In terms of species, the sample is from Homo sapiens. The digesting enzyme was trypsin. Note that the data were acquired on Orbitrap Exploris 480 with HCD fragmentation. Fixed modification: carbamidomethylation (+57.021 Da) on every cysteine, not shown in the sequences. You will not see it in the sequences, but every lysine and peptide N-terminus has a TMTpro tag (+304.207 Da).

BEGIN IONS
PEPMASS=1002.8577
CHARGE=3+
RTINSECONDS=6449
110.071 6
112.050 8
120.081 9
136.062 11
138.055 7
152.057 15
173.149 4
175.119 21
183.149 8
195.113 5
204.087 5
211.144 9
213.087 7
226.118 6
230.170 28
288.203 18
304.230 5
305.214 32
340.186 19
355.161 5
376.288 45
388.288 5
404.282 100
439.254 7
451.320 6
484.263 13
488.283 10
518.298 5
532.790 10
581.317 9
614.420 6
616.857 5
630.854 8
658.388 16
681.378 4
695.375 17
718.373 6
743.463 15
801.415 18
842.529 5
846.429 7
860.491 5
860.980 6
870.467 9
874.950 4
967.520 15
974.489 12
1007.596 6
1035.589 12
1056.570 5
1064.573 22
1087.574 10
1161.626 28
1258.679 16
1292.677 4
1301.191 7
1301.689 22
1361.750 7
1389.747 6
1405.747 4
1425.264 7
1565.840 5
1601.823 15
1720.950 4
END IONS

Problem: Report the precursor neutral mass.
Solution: It is 3005.551 Da, since (m/z − 1.00728) × 3 gives that value.

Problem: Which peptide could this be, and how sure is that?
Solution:
#1 VREAFQPQEPDFPPPPPDLEQLR, probability 99%

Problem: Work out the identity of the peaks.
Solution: immonium F at 120.081, y1 at 175.119, internal-PP at 195.113, internal-PD at 213.087, internal-QP at 226.118, y2 at 288.203, tag ion at 305.214, internal-PQE at 355.161, a1 at 376.288, b1 at 404.282, y8^2+ at 484.263, b6^2+ at 518.298, y9^2+ at 532.790, y10^2+ at 581.317, b8^2+ at 630.854, y5 at 658.388, b9^2+ at 695.375, b11^2+ at 801.415, y7 at 870.467, b12^2+ at 874.950, y8 at 967.520, a6 at 1007.596, b6 at 1035.589, y9 at 1064.573, y10 at 1161.626, y11 at 1258.679, a9 at 1361.750, b9 at 1389.747, y12 at 1405.747, b11 at 1601.823
Likely interfering peptide: VPLEVQEADEAKLQQTEAELR (3+, m/z 1002.22): y4 at 488.283, b3 at 614.420, y6 at 718.373, b4 at 743.463, b5 at 842.529, y7 at 846.429, y8 at 974.489, y9 at 1087.574